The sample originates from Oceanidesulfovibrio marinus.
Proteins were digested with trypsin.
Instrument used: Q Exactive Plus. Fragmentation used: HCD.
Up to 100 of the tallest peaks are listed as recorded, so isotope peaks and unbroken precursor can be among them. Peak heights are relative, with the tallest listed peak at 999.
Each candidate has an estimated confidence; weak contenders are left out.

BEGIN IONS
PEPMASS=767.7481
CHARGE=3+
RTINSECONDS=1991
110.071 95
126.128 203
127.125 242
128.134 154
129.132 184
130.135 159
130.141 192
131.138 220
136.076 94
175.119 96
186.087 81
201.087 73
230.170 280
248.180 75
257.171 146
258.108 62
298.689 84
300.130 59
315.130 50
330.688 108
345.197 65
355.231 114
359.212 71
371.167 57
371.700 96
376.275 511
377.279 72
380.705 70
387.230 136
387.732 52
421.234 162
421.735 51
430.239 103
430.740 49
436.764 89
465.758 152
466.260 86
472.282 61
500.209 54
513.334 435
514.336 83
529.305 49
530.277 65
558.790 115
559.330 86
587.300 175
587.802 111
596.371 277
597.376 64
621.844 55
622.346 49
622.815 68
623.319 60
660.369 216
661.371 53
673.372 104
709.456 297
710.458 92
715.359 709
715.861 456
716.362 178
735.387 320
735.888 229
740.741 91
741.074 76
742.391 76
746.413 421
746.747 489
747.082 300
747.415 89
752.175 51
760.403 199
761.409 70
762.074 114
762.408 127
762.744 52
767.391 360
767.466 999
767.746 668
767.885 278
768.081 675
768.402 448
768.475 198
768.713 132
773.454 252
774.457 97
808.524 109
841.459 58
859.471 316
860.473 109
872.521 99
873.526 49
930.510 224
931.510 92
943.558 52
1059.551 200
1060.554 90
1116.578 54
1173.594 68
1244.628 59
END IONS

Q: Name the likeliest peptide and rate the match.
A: (+229.16)-ETVNSVAEGGANAVLM(+15.99)HK(+229.16)
Confidence in the match: near certain

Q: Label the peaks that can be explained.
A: 110.071 Imm-H | 126.128 reporter | 127.125 reporter | 128.134 reporter | 129.132 reporter | 130.135 reporter | 130.141 reporter | 131.138 reporter | 186.087 int. AN | 201.087 int. AE | 230.170 whole tag | 257.171 y2++ | 258.108 int. AEG | 298.689 y3-CH4SO++ | 300.130 int. GGAN | 315.130 int. AEGG | 330.688 y3++ | 355.231 y4-CH4SO++ | 359.212 b1+ | 376.275 y1+ | 377.279 y1+ 13C | 387.230 y4++ | 387.732 y4++ 13C | 436.764 y5++ | 472.282 y6++ | 513.334 y2+ | 514.336 y2+ 13C | 529.305 y7++ | 559.330 b3+ | 596.371 y3-CH4SO+ | 597.376 y3-CH4SO+ 13C | 621.844 y10++ | 622.346 y10++ 13C | 660.369 y3+ | 661.371 y3+ 13C | 673.372 b4+ | 709.456 y4-CH4SO+ | 710.458 y4-CH4SO+ 13C | 742.391 b5-H2O+ | 746.413 prec-CH4SO+++ | 746.747 prec-CH4SO+++ 13C | 747.082 prec-CH4SO+++ 13C2 | 747.415 prec-CH4SO+++ 13C3 | 760.403 b5+ | 761.409 b5+ 13C | 762.074 prec-NH3+++ | 762.408 prec-NH3+++ 13C | 762.744 prec-NH3+++ 13C2 | 767.746 prec+++ | 768.081 prec+++ 13C | 773.454 y4+ | 774.457 y4+ 13C | 808.524 y5-CH4SO+ | 841.459 b6-H2O+ | 859.471 b6+ | 860.473 b6+ 13C | 872.521 y5+ | 873.526 y5+ 13C | 930.510 b7+ | 931.510 b7+ 13C | 943.558 y6+ | 1059.551 b8+ | 1060.554 b8+ 13C | 1116.578 b9+ | 1173.594 b10+ | 1244.628 b11+

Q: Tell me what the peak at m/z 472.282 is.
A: Assignment for m/z 472.282: y6++, i.e. the last 6 residues (AVLMHK), charge 2+.

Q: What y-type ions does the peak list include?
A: y1, y2, y3, y4, y5, y6, y7 and y10.

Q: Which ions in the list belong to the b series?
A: b1, b3, b4, b5, b6, b7, b8, b9, b10 and b11.

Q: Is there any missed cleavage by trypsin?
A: No missed cleavages.